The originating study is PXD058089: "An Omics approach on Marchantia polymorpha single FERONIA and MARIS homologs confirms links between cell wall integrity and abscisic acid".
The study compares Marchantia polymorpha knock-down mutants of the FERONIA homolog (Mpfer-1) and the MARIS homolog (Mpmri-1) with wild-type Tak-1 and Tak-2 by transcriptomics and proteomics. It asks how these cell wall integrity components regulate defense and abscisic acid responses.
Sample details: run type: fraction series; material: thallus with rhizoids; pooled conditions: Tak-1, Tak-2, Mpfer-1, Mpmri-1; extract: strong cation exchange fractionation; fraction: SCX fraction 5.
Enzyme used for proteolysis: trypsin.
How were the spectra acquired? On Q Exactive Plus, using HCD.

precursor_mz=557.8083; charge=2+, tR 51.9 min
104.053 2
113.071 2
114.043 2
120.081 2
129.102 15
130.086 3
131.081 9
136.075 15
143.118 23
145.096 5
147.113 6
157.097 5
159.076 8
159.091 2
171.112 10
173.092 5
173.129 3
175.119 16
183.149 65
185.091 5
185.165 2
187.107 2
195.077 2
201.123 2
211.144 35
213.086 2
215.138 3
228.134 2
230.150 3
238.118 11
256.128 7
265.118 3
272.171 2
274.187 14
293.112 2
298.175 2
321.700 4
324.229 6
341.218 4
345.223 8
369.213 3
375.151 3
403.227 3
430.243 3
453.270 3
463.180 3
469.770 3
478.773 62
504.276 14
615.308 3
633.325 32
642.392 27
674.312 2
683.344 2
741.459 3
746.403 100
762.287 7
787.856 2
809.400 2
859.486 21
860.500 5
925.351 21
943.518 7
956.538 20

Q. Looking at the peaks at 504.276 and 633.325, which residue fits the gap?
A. The two peaks differ by 129.049; this matches glutamate (E), residue mass 129.043.

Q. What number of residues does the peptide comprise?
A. 10 residues long.

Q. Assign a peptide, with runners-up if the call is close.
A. ASPILETEVR
Reliability: confident

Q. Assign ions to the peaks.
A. y1 (175.119), y2 (274.187), y3 (403.227), y4 (504.276), y5 (633.325), y6 (746.403), y7 (859.486), y7^2 (430.243), y8 (956.538), y8^2 (478.773), b2 (159.076), b3 (256.128), b4 (369.213), y5-H2O (615.308), y8-H2O^2 (469.770), b3-H2O (238.118), a2 (131.081), a3 (228.134), a4 (341.218), int(SP-CO) (157.097), int(PI-CO) (183.149), int(SP) (185.091), int(PI) (211.144), int(SPI) (298.175), int(PIL) (324.229), int(PILE) (453.270)

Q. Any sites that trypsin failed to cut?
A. Zero.

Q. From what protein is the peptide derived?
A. RimM N-terminal domain-containing protein (AXG93_154s1740, A0A176VIJ4), residues 89 to 98.